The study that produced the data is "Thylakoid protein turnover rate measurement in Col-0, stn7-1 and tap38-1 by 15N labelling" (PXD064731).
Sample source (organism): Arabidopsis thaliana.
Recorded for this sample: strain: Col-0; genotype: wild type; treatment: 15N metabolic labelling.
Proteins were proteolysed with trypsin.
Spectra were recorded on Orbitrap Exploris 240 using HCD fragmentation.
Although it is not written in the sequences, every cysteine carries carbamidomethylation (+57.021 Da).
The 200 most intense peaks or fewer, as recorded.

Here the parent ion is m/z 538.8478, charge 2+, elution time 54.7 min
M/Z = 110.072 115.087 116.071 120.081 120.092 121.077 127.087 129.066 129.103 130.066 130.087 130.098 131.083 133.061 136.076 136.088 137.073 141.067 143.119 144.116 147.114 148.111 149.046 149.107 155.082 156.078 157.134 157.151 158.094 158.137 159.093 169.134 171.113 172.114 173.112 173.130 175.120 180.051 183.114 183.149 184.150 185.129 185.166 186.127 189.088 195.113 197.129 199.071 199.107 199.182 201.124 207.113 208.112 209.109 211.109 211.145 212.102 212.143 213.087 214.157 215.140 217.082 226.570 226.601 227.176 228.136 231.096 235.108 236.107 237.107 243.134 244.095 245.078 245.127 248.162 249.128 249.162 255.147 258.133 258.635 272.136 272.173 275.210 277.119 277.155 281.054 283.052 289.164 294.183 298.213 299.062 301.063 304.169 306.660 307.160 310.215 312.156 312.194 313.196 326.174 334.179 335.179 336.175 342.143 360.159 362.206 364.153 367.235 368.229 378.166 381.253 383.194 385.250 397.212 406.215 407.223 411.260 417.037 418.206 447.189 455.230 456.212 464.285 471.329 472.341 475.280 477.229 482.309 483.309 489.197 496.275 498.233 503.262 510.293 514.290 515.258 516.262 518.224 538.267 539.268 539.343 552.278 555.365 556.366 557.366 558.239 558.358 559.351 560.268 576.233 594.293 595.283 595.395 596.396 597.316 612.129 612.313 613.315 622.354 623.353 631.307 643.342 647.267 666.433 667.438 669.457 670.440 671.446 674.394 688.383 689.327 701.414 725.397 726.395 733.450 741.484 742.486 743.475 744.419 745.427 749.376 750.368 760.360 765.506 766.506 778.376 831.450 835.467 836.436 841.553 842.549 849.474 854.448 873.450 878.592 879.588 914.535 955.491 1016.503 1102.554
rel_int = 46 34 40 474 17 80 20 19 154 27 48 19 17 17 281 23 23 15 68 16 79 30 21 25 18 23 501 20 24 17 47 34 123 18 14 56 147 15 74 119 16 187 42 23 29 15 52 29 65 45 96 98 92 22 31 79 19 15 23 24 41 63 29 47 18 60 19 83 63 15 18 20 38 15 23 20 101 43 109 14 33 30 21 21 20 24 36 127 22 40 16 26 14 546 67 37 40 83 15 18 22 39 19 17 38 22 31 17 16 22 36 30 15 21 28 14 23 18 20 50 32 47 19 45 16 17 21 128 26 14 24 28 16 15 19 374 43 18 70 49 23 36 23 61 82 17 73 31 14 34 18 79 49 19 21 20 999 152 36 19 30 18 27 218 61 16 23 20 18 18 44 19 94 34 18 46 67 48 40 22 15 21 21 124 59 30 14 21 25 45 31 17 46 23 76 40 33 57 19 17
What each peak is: y1-NH3+ (158.094) | a2+ (171.113) | y1+ (175.120) | b2+ (199.107) | y2-NH3+ (255.147) | y2+ (272.173) | b3-H2O+ (294.183) | b3+ (312.194) | b3+ M+1 (313.196) | y3-NH3+ (368.229) | b4+ (411.260) | b5-H2O+ (464.285) | y4+ (482.309) | y4+ M+1 (483.309) | y5+ (595.395) | y5+ M+1 (596.396) | y6+ (666.433) | y6+ M+1 (667.438) | y7+ (765.506) | y7+ M+1 (766.506) | y8+ (878.592) | y8+ M+1 (879.588)
Best hit: TPLVALPIPR
Posterior probability: 90%
Not ruled out: none
Formula: C51H89N13O12 | Theoretical neutral mass: 1075.6754 Da | Intensity explained: 13% | Cleavages seen: 7 of 9 | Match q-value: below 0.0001 | Order taken from the database: T1-P2, P7-I8